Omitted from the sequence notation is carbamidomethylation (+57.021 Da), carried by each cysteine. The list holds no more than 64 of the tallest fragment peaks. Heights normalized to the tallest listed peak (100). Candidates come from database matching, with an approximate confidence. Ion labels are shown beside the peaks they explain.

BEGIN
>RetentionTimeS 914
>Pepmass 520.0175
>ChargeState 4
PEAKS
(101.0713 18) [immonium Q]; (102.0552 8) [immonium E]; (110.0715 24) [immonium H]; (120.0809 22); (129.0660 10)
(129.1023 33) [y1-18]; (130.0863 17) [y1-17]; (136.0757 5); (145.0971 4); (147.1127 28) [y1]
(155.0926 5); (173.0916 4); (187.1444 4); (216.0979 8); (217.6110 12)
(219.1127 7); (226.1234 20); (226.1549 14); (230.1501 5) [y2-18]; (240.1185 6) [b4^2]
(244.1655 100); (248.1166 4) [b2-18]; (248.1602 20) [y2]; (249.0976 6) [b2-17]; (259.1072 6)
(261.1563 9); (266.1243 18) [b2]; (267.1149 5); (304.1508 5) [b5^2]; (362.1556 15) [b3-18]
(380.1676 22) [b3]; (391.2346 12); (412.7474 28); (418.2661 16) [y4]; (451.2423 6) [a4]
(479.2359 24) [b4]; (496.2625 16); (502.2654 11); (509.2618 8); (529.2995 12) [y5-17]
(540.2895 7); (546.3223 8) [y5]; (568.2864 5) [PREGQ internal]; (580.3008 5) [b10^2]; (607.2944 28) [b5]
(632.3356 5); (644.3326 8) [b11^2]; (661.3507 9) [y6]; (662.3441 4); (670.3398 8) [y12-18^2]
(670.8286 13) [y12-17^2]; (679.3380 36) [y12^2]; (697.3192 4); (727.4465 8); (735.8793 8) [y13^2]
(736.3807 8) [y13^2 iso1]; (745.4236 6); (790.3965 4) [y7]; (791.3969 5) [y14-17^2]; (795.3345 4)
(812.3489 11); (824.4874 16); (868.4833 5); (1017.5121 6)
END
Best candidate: HQNVQLPREGQEDQGLTK 99%
Calculated mass: 2076.0348 Da | Precursor error: +2.9 ppm | Intensity explained: 53% | Backbone bonds with an ion: 12 of 17 | Protein match: Polypyrimidine tract-binding protein 1 (PTBP1, P26599) | Residues: 437-454 | Organism: Homo sapiens | Observed mass: 2076.041 Da

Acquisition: Source species: Homo sapiens. The sample: method: Q Exactive, LC-MS/MS. The proteins were cleaved with trypsin. Fragmentation | HCD.